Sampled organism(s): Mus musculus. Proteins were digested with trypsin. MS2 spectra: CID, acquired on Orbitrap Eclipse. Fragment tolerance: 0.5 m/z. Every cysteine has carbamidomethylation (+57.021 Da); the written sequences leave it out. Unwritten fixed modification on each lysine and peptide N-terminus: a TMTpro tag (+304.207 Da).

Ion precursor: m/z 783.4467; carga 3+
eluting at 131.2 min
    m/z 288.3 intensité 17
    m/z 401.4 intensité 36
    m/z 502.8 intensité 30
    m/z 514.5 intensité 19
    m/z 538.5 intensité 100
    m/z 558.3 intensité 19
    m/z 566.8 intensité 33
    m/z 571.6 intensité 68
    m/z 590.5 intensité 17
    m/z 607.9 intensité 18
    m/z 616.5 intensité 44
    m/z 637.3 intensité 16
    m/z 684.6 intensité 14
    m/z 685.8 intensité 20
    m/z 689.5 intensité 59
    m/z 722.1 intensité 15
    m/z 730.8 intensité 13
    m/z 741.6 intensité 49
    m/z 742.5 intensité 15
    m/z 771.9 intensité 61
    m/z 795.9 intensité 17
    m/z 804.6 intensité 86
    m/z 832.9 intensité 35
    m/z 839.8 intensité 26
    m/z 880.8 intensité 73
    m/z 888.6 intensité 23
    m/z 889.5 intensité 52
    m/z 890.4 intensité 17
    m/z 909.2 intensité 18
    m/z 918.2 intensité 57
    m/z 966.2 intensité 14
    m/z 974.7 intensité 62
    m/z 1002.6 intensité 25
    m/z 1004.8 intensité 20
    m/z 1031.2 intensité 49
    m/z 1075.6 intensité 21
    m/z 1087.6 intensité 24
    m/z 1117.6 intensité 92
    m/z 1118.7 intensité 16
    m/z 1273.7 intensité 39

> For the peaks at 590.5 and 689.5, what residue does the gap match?
Peak-to-peak difference 99.0; matches valine (V), residue mass 99.1.

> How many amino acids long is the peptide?
Length: 20 residues.

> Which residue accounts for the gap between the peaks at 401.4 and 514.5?
The spacing of 113.1 matches leucine or isoleucine (L/I), whose residue mass is 113.1.

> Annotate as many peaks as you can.
- 288.3: y2 +LR
- 401.4: y3 +L
- 514.5: y4 +L
- 571.6: y5 +G
- 684.6: y6 +L
- 741.6: y7 +G
- 888.6: y8 +F
- 1002.6: y9 +N
- 1117.6: y10 +D
- 1273.7: y12 +GV
- 637.3: y12++
- 966.2: y19++
- 590.5: b3 +LTA
- 689.5: b4 +V
- 502.8: b7++ +SNN
- 1075.6: b8 +A
- 538.5: b8++
- 616.5: b10++ +GV
- 730.8: b12++ +DN
- 804.6: b13++ +F
- 832.9: b14++ +G
- 889.5: b15++ +L
- 918.2: b16++ +G
- 974.7: b17++ +L
- 1031.2: b18++ +L
- 1087.6: b19++ +L
- 722.1: b12-H2O++
- 909.2: b16-H2O++
- 742.5: y7 M+1
- 1118.7: y10 M+1

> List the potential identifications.
LTAVSNNAGVDNFGLGLLLR (almost certain, 99%)

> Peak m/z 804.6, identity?
The peak at m/z 804.6 is assigned to b13++, which represents the first 13 residues (LTAVSNNAGVDNF), charge 2+.

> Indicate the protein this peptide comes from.
Succinyl-CoA:3-ketoacid coenzyme A transferase 1, mitochondrial (Oxct1, Q9D0K2), residues 85 to 104.

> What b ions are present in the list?
b3, b4, b7, b8, b10, b12, b13, b14, b15, b16, b17, b18 and b19.

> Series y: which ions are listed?
y2, y3, y4, y5, y6, y7, y8, y9, y10, y12 and y19.